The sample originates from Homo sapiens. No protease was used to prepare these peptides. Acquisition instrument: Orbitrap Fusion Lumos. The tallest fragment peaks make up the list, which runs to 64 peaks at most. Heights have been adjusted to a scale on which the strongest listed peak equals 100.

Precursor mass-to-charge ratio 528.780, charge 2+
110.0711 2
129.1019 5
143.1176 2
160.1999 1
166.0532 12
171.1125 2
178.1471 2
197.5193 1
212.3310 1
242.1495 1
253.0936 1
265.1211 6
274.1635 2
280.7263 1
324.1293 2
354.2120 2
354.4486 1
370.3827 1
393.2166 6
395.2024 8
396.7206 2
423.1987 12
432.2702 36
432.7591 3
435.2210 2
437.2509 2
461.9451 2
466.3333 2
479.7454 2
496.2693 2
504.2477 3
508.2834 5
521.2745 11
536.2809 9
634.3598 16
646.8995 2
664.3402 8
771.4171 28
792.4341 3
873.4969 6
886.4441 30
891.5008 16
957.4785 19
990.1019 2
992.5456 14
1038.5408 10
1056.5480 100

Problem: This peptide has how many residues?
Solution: A total of 9 residues.

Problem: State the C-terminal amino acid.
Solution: M, methionine.

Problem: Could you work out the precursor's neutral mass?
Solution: The value is 1055.545 Da, the product of (m/z − 1.00728) and 2.

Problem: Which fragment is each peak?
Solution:
110.07	imm. H
143.12	a2
166.05	y1
171.11	b2
242.15	internal IQ
253.09	internal DH
265.12	y2
324.13	internal ADH
393.22	y3
395.20	a4
396.72	b7^2
423.20	b4
437.25	b8-18^2
504.25	y4-17
508.28	a5
521.27	y4
536.28	b5
634.36	y5
664.34	b6
771.42	y6
792.43	b7
873.50	b8-18
886.44	y7
891.50	b8
957.48	y8
1056.55	precursor

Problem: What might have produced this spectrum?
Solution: VADHIQKVM[Oxidation] - very strong, 99%

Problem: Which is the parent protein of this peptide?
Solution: Coatomer subunit gamma-1 (COPG1, Q9Y678), residues 760 to 768.

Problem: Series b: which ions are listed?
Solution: b2, b4, b5, b6, b7 and b8.